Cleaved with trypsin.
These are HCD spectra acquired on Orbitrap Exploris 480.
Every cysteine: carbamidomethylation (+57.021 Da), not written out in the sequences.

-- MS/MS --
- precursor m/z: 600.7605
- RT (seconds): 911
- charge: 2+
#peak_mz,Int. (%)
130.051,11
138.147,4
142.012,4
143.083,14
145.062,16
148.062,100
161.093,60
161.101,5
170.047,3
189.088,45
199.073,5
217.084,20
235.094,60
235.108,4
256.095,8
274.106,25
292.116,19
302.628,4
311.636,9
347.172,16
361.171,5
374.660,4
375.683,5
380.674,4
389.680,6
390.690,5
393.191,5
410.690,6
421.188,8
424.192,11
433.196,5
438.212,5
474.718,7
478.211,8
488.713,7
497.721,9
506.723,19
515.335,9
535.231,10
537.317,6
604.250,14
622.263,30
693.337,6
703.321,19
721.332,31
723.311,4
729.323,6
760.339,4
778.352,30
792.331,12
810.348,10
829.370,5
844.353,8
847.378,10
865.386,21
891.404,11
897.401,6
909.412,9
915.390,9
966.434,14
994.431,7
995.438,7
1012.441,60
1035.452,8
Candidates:
- TSPADHGGSVGSE [near certain]
Mods: none
Elemental formula: C47H73N15O22
Calculated mass: 1199.5055 Da
Precursor mass error: +0.8 ppm
Matched intensity: 63%
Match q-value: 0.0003
Residues whose order the peaks leave open: T1-S2, H6-G8
Annotated peaks: y1-H2O 130.051, internal GS 145.062, y1 148.062, a2 161.093, b2 189.088, y2-H2O 217.084, y2 235.094, y3-H2O 274.106, y3 292.116, internal PADH 421.188, b11-H2O++ 474.718, internal PADHG 478.211, y11-H2O++ 497.721, y11++ 506.723, internal PADHGG 535.231, b8 723.311, y8 729.323, b9-H2O 792.331, b9 810.348, y9 844.353, b10-H2O 891.404, b10 909.412, y10 915.390, b11 966.434, y11-H2O 994.431, y11-H2O iso1 995.438, y11 1012.441, b12-H2O 1035.452